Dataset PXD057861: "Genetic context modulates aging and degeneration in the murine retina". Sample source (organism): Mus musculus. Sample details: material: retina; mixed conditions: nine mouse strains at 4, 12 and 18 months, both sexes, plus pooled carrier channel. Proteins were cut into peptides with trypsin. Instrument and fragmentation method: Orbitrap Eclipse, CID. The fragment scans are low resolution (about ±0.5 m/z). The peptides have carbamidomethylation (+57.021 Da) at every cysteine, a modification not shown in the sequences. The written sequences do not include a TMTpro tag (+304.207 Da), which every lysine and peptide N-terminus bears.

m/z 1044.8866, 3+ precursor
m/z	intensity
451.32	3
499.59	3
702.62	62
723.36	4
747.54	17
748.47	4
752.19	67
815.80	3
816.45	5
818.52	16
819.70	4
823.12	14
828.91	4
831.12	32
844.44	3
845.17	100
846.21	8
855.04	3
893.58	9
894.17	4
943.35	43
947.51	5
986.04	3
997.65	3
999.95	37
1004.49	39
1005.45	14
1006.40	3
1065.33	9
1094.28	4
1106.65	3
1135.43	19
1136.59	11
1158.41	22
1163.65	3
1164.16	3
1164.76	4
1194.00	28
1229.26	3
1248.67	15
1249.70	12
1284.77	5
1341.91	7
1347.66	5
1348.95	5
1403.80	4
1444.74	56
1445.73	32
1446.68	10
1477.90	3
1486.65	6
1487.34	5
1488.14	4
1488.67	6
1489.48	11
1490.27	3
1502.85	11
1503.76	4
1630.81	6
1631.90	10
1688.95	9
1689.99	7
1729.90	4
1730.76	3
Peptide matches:
  QKEFFDVWPVLMGEAPAYSGPR, probability 90%
Modified residues: only the fixed ones | Precursor mass error: -0.6 ppm | Backbone bonds with an ion: 10 of 21 | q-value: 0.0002 | From protein: Rod cGMP-specific 3',5'-cyclic phosphodiesterase subunit alpha (Pde6a, P27664) | Order taken from the database: Q1-D6, P16-R22
Fragment annotation: y7 = 747.54; y8 +A = 818.52; y9 +E = 947.51; y10 +G = 1004.49; y11 +M = 1135.43; y12 +L = 1248.67; y13 +V = 1347.66; y14 +P = 1444.74; y14^2+ = 723.36; y15 +W = 1630.81; y16 +V = 1729.90; b6 = 1403.80; b6^2+ = 702.62; b7 +V = 1502.85; b7^2+ = 752.19; b8 +W = 1688.95; b8^2+ = 845.17; b9^2+ +P = 893.58; b10^2+ +V = 943.35; b11^2+ +L = 999.95; b12^2+ +M = 1065.33; b14^2+ +GE = 1158.41; b15^2+ +A = 1194.00; y7 iso1 = 748.47; y8 iso1 = 819.70; y10 iso1 = 1005.45; y11 iso1 = 1136.59; y12 iso1 = 1249.70; y14 iso1 = 1445.73; b7 iso1 = 1503.76; b8 iso1 = 1689.99; y16 iso1 = 1730.76